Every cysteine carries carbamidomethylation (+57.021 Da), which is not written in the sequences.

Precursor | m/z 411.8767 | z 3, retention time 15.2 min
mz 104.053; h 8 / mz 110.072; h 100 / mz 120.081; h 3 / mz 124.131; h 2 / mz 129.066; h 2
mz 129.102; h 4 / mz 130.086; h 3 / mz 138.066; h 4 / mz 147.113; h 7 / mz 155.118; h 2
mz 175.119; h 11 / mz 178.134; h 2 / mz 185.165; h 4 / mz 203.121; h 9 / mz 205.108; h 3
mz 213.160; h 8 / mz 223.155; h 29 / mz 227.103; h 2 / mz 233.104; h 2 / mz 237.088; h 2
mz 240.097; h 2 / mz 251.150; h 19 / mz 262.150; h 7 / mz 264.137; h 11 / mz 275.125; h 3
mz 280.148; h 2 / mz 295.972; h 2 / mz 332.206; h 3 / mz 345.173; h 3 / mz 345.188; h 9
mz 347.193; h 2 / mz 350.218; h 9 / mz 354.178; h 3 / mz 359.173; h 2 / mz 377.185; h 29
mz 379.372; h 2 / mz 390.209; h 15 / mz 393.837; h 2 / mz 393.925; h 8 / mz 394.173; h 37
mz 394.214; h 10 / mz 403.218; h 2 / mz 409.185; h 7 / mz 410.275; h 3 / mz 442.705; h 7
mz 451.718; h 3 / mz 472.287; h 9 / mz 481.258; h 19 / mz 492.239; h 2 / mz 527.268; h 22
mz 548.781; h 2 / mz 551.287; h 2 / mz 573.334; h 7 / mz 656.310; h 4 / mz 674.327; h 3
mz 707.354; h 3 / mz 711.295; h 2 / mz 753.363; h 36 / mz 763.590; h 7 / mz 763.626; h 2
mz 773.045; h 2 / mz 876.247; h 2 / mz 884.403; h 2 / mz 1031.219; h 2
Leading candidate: HLVMPEHQSR
Reliability: confident, 99%
Next best: none
Modified residues: none
Cleavages seen: 9 of 9
Protein match: Sterile alpha motif domain-containing protein 11 (SAMD11, Q96NU1)
Measured neutral mass: 1232.608 Da
Order taken from the database: none
Assigned peaks:
mz 104.053; h 8; id immonium M / mz 110.072; h 100; id immonium H / mz 120.081; h 3; id ? / mz 124.131; h 2; id ? / mz 129.066; h 2; id ?
mz 129.102; h 4; id ? / mz 130.086; h 3; id ? / mz 138.066; h 4; id ? / mz 147.113; h 7; id ? / mz 155.118; h 2; id ?
mz 175.119; h 11; id y1+ / mz 178.134; h 2; id ? / mz 185.165; h 4; id internal LV-CO / mz 203.121; h 9; id ? / mz 205.108; h 3; id ?
mz 213.160; h 8; id internal LV / mz 223.155; h 29; id a2+ / mz 227.103; h 2; id internal PE / mz 233.104; h 2; id ? / mz 237.088; h 2; id ?
mz 240.097; h 2; id ? / mz 251.150; h 19; id b2+ / mz 262.150; h 7; id y2+ / mz 264.137; h 11; id y4++ / mz 275.125; h 3; id ?
mz 280.148; h 2; id ? / mz 295.972; h 2; id ? / mz 332.206; h 3; id b3-H2O+ / mz 345.173; h 3; id b6-H2O++ / mz 345.188; h 9; id ?
mz 347.193; h 2; id ? / mz 350.218; h 9; id b3+ / mz 354.178; h 3; id b6++ / mz 359.173; h 2; id ? / mz 377.185; h 29; id y6++
mz 379.372; h 2; id ? / mz 390.209; h 15; id y3+ / mz 393.837; h 2; id ? / mz 393.925; h 8; id ? / mz 394.173; h 37; id ?
mz 394.214; h 10; id ? / mz 403.218; h 2; id ? / mz 409.185; h 7; id ? / mz 410.275; h 3; id ? / mz 442.705; h 7; id y7++
mz 451.718; h 3; id ? / mz 472.287; h 9; id ? / mz 481.258; h 19; id b4+ / mz 492.239; h 2; id y8++ / mz 527.268; h 22; id y4+
mz 548.781; h 2; id y9++ / mz 551.287; h 2; id ? / mz 573.334; h 7; id ? / mz 656.310; h 4; id y5+ / mz 674.327; h 3; id ?
mz 707.354; h 3; id b6+ / mz 711.295; h 2; id ? / mz 753.363; h 36; id y6+ / mz 763.590; h 7; id ? / mz 763.626; h 2; id ?
mz 773.045; h 2; id ? / mz 876.247; h 2; id ? / mz 884.403; h 2; id y7+ / mz 1031.219; h 2; id ?

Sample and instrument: organism=Homo sapiens. Digestion: trypsin. These are HCD spectra.